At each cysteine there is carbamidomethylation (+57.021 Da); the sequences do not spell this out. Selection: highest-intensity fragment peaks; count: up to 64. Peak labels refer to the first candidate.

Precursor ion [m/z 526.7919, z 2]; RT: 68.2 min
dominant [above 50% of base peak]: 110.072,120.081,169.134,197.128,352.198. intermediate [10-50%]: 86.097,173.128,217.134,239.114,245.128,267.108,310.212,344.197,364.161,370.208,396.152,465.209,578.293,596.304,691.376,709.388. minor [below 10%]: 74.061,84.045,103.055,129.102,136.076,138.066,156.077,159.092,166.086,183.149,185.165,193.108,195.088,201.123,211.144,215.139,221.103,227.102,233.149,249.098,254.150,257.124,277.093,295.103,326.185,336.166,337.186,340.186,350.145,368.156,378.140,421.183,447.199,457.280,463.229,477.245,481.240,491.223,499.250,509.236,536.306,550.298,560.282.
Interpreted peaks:
74.06 imm(T)
84.05 imm(E-H2O)
86.10 imm(L/I)
110.07 imm(H)
120.08 imm(F)
169.13 int. PV-CO
183.15 int. IP-CO
197.13 int. PV
211.14 int. IP
215.14 y2-H2O
217.13 a2
221.10 int. HT-H2O
227.10 int. PE
233.15 y2
239.11 int. HT
245.13 b2
249.10 int. EH-H2O
267.11 int. EH
310.21 int. PVI
326.19 b3-H2O
340.19 int. IPE
344.20 b3
350.15 int. EHT-H2O
352.20 y3-H2O
364.16 int. PEH
368.16 int. EHT
370.21 y3
457.28 b4
465.21 int. PEHT
477.25 int. IPEH
481.24 y4-H2O
499.25 y4
536.31 int. PVIPE
578.29 y5-H2O
596.30 y5
691.38 y6-H2O
709.39 y6
Suggested sequence: FPVIPEHTL, 0.99
Bond coverage: 6 of 8
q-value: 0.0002
Organism: Saccharomyces cerevisiae
Measured neutral mass: 1051.569 Da
Cleavage: one end was not made by the enzyme

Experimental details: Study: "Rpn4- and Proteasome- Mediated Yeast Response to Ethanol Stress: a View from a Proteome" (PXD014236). The sample material stems from Saccharomyces cerevisiae. Experimental condition: medium: YPD. For digestion, trypsin was used. Spectra from Q Exactive HF.